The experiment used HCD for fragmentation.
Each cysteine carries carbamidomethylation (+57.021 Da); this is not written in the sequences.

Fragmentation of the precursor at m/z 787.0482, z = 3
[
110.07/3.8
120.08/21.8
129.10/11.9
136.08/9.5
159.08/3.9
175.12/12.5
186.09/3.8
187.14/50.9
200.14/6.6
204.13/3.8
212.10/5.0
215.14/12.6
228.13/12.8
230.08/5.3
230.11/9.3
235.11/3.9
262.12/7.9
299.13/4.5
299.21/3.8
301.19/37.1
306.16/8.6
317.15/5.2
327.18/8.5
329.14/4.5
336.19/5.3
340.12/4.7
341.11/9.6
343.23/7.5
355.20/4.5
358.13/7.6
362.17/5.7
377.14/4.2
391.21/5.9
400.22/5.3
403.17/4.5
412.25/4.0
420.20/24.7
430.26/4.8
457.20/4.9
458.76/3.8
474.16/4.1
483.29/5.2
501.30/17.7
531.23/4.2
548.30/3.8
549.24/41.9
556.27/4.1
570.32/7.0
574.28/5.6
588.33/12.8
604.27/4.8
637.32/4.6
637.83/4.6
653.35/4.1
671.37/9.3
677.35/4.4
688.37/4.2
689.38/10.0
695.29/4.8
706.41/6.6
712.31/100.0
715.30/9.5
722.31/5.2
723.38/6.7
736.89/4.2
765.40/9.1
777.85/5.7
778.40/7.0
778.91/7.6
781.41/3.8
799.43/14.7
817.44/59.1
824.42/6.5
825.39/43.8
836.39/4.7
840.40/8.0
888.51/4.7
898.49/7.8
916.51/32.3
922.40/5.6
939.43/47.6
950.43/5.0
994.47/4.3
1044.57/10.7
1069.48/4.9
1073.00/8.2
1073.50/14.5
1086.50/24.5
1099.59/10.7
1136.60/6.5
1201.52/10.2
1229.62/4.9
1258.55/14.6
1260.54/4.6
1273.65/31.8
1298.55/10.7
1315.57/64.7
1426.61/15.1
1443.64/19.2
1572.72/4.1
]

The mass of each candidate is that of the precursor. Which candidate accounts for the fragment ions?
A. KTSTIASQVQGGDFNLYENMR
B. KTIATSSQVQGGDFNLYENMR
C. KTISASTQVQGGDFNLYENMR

C, i.e. KTISASTQVQGGDFNLYENMR. Matches (b and y ions) = 21 for A, 22 for B and 24 for C.

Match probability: 0.99
Peak assignments:
m/z 712.31: y5+
m/z 1315.57: y11+
m/z 817.44: b8+
m/z 187.14: int(TI-CO)
m/z 939.43: y7+
m/z 825.39: y6+
m/z 549.24: y4+
m/z 916.51: b9+
m/z 420.20: y3+
m/z 1086.50: y8+
m/z 120.08: imm(F)
m/z 1443.64: y12+
m/z 501.30: b5+
m/z 1426.61: y12-NH3+
m/z 799.43: b8-H2O+
m/z 1258.55: y10+
m/z 228.13: int(QV)
m/z 588.33: b6+
m/z 215.14: int(TI)
m/z 175.12: y1+
m/z 1298.55: y11-NH3+
m/z 1044.57: b10+
m/z 1201.52: y9+
m/z 689.38: b7+
m/z 136.08: imm(Y)
m/z 230.11: int(TQ)
m/z 671.37: b7-H2O+
m/z 306.16: y2+
m/z 262.12: int(FN)
m/z 898.49: b9-H2O+
m/z 358.13: int(QGGD)
m/z 343.23: b3+
m/z 570.32: b6-H2O+
m/z 200.14: int(QV-CO)
m/z 824.42: b16++
m/z 922.40: y7-NH3+
m/z 336.19: b7-H2O++
m/z 400.22: b8-H2O++
m/z 230.08: int(GGD)
m/z 483.29: b5-H2O+
m/z 317.15: int(STQ)
m/z 722.31: y12++
m/z 212.10: int(TQ-H2O)
m/z 1069.48: y8-NH3+
m/z 695.29: y5-NH3+
m/z 430.26: b4+
m/z 888.51: a9+
m/z 637.83: b13++ 13C
m/z 637.32: b13++
m/z 403.17: y3-NH3+
m/z 299.13: int(STQ-H2O)
m/z 377.14: int(DFN)
m/z 531.23: y4-H2O+
m/z 412.25: b4-H2O+
m/z 159.08: int(SA)
m/z 186.09: int(QG)
m/z 458.76: b9++